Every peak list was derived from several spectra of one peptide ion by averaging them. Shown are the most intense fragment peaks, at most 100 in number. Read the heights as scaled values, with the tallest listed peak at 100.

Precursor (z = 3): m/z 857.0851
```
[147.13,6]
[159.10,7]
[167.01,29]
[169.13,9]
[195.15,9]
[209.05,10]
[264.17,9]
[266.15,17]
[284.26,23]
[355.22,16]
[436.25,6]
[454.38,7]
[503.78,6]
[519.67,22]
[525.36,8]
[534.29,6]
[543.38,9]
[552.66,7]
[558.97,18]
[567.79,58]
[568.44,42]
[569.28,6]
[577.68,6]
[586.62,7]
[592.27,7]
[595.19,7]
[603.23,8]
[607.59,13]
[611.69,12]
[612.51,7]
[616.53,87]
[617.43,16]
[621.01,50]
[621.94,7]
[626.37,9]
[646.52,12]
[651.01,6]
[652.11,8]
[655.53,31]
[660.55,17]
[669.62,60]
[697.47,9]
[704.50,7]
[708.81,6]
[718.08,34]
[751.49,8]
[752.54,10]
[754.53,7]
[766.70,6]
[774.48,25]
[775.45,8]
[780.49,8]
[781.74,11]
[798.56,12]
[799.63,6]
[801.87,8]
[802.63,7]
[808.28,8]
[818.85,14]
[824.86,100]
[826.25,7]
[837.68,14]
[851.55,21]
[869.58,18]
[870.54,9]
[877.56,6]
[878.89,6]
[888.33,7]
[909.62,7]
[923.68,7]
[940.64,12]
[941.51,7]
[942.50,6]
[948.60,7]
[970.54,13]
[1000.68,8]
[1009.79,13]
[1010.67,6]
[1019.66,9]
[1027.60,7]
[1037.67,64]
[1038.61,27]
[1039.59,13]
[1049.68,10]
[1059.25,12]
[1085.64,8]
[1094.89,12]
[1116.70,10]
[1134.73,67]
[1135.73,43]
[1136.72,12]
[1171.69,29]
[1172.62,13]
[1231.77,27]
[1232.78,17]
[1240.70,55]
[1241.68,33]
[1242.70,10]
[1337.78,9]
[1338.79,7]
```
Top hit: ASSEDRKPVGSGS(ph)PPPAATATAVAHK
How sure: 95%
Could also be: -
Formula: C105H174N33O40P
Intensity explained: 65%
Stretches of unproven order: A1-S2, S3-K7, P8-V9, S11-G12
Peak identities:
147.13 → y1
159.10 → b2
284.26 → y2
355.22 → y3
454.38 → y4
525.36 → y5
567.79 → b17+++ or y12++
586.62 → b12++
607.59 → y13-H2O++
616.53 → y13++
621.01 → b13-H3PO4++
626.37 → y6
651.01 → y14-H3PO4++
669.62 → b14-H3PO4++ or b13++
697.47 → y7
718.08 → b15-H3PO4++
751.49 → y17-H3PO4++
766.70 → b16-H3PO4++
774.48 → b7
775.45 → b7 isotope
780.49 → y8-H2O
798.56 → y8
799.63 → y8 isotope
801.87 → b17-H3PO4++
824.86 → precursor-H3PO4+++
837.68 → b18-H3PO4++
869.58 → y9
870.54 → y9 isotope
877.56 → b18-H2O++
888.33 → b19-H3PO4++
940.64 → y10
941.51 → y10 isotope
970.54 → b9
1009.79 → b22-H3PO4++
1019.66 → y11-H2O
1027.60 → b10
1037.67 → y11
1038.61 → y11 isotope
1059.25 → b23-H3PO4++
1094.89 → b24-H3PO4++
1116.70 → y12-H2O
1134.73 → y12
1135.73 → y12 isotope
1171.69 → b12
1172.62 → b12 isotope
1231.77 → y13
1232.78 → y13 isotope
1240.70 → b13-H3PO4 or y25-H2O++
1337.78 → b14-H3PO4

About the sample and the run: This one is from Zea mays. The data were collected using HCD fragmentation. MS2 resolution: low (0.5 m/z tolerance).